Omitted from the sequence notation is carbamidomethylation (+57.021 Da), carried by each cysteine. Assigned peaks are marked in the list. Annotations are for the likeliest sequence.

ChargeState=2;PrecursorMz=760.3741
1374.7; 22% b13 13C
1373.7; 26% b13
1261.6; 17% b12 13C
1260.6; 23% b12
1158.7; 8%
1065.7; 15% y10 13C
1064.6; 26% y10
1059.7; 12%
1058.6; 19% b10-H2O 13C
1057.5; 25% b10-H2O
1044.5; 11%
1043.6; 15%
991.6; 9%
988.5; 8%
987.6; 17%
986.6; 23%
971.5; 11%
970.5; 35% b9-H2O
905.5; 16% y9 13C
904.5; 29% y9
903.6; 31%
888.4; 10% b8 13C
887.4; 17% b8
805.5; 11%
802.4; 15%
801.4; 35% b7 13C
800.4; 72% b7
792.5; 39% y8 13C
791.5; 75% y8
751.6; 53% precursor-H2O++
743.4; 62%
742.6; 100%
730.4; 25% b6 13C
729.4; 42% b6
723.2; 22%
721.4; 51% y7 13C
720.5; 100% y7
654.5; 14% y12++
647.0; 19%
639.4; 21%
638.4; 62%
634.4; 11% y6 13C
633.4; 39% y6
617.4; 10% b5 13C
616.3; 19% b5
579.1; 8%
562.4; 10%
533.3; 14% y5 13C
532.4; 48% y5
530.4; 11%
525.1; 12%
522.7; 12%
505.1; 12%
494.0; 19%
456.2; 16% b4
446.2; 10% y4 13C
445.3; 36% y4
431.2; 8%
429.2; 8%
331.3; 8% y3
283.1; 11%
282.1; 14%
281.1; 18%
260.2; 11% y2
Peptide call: (+27.99)-ALNECIASTSNALK (good)
PTMs: formylation on the N-terminus
Formula: C62H106N18O24S
Precursor error: -0.8 ppm
Matched intensity: 63%
Backbone bonds with an ion: 11 of 13
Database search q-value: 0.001
From protein: Transcription regulatory protein SNF12 (SNF12, P53628)
Residues: 514-527
Measured neutral mass: 1518.734 Da

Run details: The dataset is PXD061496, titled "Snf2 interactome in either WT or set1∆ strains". Species: Saccharomyces cerevisiae. Experimental condition: material: Snf2-GFP affinity purification; extract: GFP nanobody pull-down, in-gel trypsin digest. For digestion, trypsin was used. These spectra were measured on Orbitrap Fusion. Fragment masses are of low resolution, good to about 0.5 m/z.